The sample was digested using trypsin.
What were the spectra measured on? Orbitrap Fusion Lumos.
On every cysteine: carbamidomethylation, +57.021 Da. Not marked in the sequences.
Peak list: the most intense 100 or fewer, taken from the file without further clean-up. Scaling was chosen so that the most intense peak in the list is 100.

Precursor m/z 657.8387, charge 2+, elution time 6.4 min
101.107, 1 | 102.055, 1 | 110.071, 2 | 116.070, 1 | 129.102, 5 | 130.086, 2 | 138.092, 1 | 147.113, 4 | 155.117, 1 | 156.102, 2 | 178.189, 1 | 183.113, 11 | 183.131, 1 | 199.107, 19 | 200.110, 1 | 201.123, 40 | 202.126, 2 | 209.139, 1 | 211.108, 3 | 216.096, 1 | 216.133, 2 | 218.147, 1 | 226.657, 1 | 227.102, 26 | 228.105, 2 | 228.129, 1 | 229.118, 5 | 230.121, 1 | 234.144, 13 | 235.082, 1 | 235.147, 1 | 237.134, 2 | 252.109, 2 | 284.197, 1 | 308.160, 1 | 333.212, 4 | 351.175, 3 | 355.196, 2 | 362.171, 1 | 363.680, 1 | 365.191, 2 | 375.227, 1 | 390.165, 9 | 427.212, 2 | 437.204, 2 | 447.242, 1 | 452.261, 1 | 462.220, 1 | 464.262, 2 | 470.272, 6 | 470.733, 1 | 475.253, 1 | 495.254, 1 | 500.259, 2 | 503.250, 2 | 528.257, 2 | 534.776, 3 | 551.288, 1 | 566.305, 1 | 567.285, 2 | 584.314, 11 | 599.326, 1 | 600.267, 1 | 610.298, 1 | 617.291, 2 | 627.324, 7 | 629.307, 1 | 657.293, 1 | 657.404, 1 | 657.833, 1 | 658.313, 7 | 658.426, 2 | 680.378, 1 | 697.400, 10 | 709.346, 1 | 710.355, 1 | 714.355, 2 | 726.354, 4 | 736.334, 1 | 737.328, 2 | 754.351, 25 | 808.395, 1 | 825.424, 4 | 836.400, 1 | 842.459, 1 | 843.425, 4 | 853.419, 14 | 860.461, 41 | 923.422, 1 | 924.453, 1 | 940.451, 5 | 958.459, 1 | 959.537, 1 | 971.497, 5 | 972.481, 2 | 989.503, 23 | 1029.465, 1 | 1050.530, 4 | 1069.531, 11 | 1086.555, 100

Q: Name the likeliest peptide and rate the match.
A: EVPEYLNHVSK, 99%

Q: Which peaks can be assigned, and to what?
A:
- K immonium, 101.107
- a(1), 102.055
- H immonium, 110.071
- y(1)-H2O, 129.102
- y(1)-NH3, 130.086
- y(1), 147.113
- int(PE-CO), 199.107
- int(PE-CO) isotope, 200.110
- a(2), 201.123
- a(2) isotope, 202.126
- int(HV-CO), 209.139
- b(2)-H2O, 211.108
- y(2)-H2O, 216.133
- int(PE), 227.102
- int(PE) isotope, 228.105
- b(2), 229.118
- b(2) isotope, 230.121
- y(2), 234.144
- y(2) isotope, 235.147
- int(HV), 237.134
- int(NH), 252.109
- b(3)-H2O, 308.160
- y(3), 333.212
- int(NHV), 351.175
- int(LNH), 365.191
- int(PEY), 390.165
- b(4)-H2O, 437.204
- y(4)-H2O, 452.261
- int(LNHV), 464.262
- y(4), 470.272
- y(8)^2, 495.254
- int(PEYL), 503.250
- int(YLNH), 528.257
- y(9)-H2O^2, 534.776
- y(5)-H2O, 566.305
- y(5)-NH3, 567.285
- y(5), 584.314
- b(5)-H2O, 600.267
- int(PEYLN), 617.291
- precursor^2, 657.833
- y(6), 697.400
- int(PEYLNH), 754.351
- y(7), 860.461
- y(8)-H2O, 971.497
- y(8)-NH3, 972.481
- y(8), 989.503
- y(9)-NH3, 1069.531
- y(9), 1086.555